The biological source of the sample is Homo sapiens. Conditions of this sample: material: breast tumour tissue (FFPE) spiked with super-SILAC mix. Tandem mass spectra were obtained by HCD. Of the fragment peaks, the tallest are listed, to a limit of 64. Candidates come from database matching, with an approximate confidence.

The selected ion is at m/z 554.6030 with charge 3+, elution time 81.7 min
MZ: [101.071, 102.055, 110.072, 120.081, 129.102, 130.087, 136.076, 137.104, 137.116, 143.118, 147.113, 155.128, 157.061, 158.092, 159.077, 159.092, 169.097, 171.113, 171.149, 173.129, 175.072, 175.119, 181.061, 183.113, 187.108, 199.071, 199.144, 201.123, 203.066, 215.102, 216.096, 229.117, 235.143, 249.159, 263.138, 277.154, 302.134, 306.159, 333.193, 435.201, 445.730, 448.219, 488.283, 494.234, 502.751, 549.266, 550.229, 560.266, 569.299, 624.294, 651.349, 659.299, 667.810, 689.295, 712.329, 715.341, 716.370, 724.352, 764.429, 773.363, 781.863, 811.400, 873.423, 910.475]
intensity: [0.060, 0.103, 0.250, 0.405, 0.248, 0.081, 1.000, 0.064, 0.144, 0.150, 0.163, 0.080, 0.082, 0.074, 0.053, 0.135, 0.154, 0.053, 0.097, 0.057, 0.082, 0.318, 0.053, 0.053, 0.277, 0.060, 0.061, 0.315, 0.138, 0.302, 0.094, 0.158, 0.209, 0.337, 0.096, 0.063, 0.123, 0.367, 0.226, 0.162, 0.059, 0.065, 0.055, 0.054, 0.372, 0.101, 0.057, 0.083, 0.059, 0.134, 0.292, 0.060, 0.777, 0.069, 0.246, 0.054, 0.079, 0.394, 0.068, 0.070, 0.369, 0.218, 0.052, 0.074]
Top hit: VDISQDNALRDEMR (very high)
Modified residues: none
Elemental formula: C66H112N22O26S
Intensity explained: 38%
Protein match: SH3 domain-binding glutamic acid-rich-like protein 3 (SH3BGRL3, Q9H299)
Annotation:
175.119 → y1
306.159 → y2
435.201 → y3
550.229 → y4
445.730 → y7^2
502.751 → y8^2
560.266 → y9^2
624.294 → y10^2
667.810 → y11^2
724.352 → y12^2
781.863 → y13^2
215.102 → b2
158.092 → y1-NH3
873.423 → y7-NH3
494.234 → y8-NH3^2
659.299 → y11-NH3^2
715.341 → y12-H2O^2
187.108 → a2
101.071 → imm Q
102.055 → imm E